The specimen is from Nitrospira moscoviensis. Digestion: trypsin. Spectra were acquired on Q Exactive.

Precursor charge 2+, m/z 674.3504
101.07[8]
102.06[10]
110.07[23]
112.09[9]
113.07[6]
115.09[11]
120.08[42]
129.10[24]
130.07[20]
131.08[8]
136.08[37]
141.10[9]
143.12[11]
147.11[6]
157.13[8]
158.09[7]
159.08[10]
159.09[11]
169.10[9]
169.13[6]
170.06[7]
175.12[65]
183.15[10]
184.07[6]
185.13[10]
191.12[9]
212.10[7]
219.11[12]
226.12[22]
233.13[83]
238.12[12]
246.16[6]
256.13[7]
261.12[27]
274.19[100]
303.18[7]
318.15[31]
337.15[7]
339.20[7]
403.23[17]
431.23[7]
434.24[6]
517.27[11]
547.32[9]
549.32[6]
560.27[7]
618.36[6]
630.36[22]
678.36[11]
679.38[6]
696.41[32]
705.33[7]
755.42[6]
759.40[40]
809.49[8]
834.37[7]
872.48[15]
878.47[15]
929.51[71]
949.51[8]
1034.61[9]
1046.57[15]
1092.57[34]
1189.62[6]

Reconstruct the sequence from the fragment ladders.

Precursor (2+) at m/z 674.3504: neutral mass 1346.686 Da.

Series: y; read from: C-terminus; start: water plus a proton (19.018):
y1 175.12: +156.10 = R
y2 274.19: +99.07 = V
y4 517.27: +243.08 = a gap (could be D + Q, or E + N, in either order)
y5 630.36: +113.09 = L/I
y6 759.40: +129.04 = E
y7 872.48: +113.08 = L/I
y8 929.51: +57.03 = G
y9 1092.57: +163.06 = Y
y10 1189.62: +97.05 = P
From the final y ion to the full peptide (MH+): 158.07 = a gap (could be A + S, or G + T, in either order)

Starting from a proton (1.007), the b series reads from the N-terminus:
b2 159.08: +158.07 = a gap (could be A + S, or G + T, in either order)
b3 256.13: +97.05 = P

Sequence with mass gaps: [158.07 Da]PYGLEL[243.08 Da]VR. L stands for leucine or isoleucine, which have the same mass.

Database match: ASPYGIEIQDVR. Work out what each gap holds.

The gap of 158.07 is AS, calculated 158.069.
The gap of 243.08 is QD, calculated 243.086.
Its calculated mass is 1346.683 Da, and the precursor gives 1346.686.

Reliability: 99%
Assignments: immonium Q 101.07, immonium E 102.06, immonium R-NH3 112.09, a2+ 131.08, immonium Y 136.08, y1-NH3+ 158.09, b2+ 159.08, y1+ 175.12, int. PY-CO 233.13, b3-H2O+ 238.12, b3+ 256.13, int. PY 261.12, y2+ 274.19, int. PYG 318.15, int. PYGI 431.23, y4+ 517.27, int. PYGIE 560.27, y5+ 630.36, y6+ 759.40, y7+ 872.48, y8+ 929.51, y9+ 1092.57, y10+ 1189.62